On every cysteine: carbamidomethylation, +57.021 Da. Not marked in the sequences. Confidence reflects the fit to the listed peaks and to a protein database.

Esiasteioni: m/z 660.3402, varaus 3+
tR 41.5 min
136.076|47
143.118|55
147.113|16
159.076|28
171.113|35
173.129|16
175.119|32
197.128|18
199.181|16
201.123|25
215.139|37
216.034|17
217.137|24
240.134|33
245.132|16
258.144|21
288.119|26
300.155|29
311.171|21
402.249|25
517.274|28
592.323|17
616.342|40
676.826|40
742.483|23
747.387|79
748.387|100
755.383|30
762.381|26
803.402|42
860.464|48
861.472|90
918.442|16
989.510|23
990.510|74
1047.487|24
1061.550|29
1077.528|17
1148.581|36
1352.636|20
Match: IADILTPASIEHDEEAVR - toss-up, 60%
Fragment matches:
y1	175.119
b3	300.155
y12++	676.826
y12	1352.636

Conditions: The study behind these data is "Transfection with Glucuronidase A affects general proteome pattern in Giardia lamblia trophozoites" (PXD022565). Taxon: Giardia duodenalis assemblage B. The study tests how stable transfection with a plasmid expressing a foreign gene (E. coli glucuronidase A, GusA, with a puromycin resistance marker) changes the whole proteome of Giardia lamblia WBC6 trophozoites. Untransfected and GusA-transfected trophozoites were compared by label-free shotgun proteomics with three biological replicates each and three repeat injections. Experimental condition: strain: WBC6; material: trophozoites; genotype: wild type (untransfected); medium: modified TYI-S-33. Protease for the digest: trypsin. The mass spectrometer used was Q Exactive HF, with HCD as the fragmentation method.